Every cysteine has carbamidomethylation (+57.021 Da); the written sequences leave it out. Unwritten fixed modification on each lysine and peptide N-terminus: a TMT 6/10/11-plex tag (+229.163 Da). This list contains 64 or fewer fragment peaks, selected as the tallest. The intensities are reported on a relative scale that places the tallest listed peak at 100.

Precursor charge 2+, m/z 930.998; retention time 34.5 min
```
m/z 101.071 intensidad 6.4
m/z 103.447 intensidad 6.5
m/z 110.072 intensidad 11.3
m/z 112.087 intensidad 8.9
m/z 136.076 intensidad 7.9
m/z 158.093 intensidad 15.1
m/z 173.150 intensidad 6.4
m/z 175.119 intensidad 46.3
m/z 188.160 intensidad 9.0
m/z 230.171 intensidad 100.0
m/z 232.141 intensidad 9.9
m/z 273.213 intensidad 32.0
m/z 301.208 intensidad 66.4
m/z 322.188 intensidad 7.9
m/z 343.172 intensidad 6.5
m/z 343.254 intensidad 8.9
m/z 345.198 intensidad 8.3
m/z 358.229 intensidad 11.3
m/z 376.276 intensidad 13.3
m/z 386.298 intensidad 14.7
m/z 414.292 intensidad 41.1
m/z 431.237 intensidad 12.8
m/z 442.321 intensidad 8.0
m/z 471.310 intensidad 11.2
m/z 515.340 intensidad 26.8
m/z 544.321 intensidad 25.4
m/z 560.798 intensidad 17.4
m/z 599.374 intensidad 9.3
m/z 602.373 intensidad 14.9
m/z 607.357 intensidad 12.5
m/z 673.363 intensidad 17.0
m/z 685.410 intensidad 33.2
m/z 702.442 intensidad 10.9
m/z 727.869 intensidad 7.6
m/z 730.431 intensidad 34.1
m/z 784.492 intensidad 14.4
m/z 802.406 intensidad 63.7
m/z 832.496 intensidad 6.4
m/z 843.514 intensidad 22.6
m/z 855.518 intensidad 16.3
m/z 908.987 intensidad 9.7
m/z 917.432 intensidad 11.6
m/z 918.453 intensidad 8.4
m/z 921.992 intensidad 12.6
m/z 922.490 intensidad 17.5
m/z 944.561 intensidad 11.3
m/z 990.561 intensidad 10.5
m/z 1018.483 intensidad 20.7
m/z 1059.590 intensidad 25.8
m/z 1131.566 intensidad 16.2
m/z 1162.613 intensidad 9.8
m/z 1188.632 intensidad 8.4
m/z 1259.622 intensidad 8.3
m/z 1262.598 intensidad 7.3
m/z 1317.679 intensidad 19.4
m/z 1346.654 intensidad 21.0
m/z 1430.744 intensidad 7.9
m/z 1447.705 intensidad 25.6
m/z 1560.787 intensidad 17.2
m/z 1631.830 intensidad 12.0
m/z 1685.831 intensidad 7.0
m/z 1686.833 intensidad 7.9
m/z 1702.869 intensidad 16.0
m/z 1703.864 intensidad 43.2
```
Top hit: ALTSQLTDEELAQGR
How sure: secure
PTMs: only the fixed ones
Explained intensity: 67%
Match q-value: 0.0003
Protein: NAD-dependent malic enzyme, mitochondrial (ME2, P23368)
Taxon: Homo sapiens
Explained peaks: 101.071 -> Q immonium, 112.087 -> R-NH3 immonium, 158.093 -> y1-NH3+, 175.119 -> y1+, 230.171 -> tag ion, 232.141 -> y2+, 273.213 -> a1+, 301.208 -> b1+, 343.172 -> y3-NH3+, 386.298 -> a2+, 414.292 -> b2+, 431.237 -> y4+, 515.340 -> b3+, 544.321 -> y5+, 602.373 -> b4+, 673.363 -> y6+, 730.431 -> b5+, 802.406 -> y7+, 843.514 -> b6+, 917.432 -> y8+, 921.992 -> p-H2O++, 922.490 -> p-NH3++, 944.561 -> b7+, 1018.483 -> y9+, 1059.590 -> b8+, 1131.566 -> y10+, 1188.632 -> b9+, 1259.622 -> y11+, 1317.679 -> b10+, 1346.654 -> y12+, 1447.705 -> y13+, 1560.787 -> y14+

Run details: The material is from Homo sapiens. Sample details: run type: fraction series; material: synovial tissue; mixed groups: rheumatoid arthritis pools and osteoarthritis pools; extract: high pH reversed-phase peptide fraction. The protease used was trypsin. Spectra from Q Exactive, fragmentation method HCD.